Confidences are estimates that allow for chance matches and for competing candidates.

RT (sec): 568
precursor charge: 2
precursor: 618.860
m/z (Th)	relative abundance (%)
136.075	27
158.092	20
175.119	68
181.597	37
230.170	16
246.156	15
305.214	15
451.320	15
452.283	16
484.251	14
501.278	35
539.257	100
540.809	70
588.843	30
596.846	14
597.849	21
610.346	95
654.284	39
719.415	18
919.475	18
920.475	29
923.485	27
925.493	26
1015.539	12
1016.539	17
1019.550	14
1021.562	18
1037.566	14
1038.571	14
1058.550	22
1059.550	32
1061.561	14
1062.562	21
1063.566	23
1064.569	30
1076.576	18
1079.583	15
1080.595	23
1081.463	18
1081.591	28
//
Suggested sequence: [TMTpro]-FAGRPTQR (confidence 90%)
Modifications: a TMTpro tag on the N-terminus
Chemical formula: C48[13C]7H90N16[15N]2O14
Calculated monoisotopic mass: 1235.7059 Da
Backbone bonds with an ion: 3 of 7
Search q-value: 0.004
Measured neutral mass: 1235.705 Da
Stretches of unproven order: A2-R4, P5-Q7
Interpreted peaks:
158.092	y1-NH3
175.119	y1
305.214	cleaved tag
452.283	b1
484.251	y4-NH3
501.278	y4
610.346	precursor-NH3++
719.415	b4-NH3

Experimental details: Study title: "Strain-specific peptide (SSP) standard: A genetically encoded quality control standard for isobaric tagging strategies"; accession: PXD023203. The sample was taken from Mus musculus. The sample: material: liver; mixed channels: liver from 8 mouse strains (129S1/SvImJ, A/J, C57BL/6J, CAST/EiJ, NOD/ShiLtJ, NZO/HlLtJ, PWK/PhJ, WSB/EiJ). The enzyme used for digestion was trypsin. The instrument was Orbitrap Eclipse, and the fragmentation method was HCD.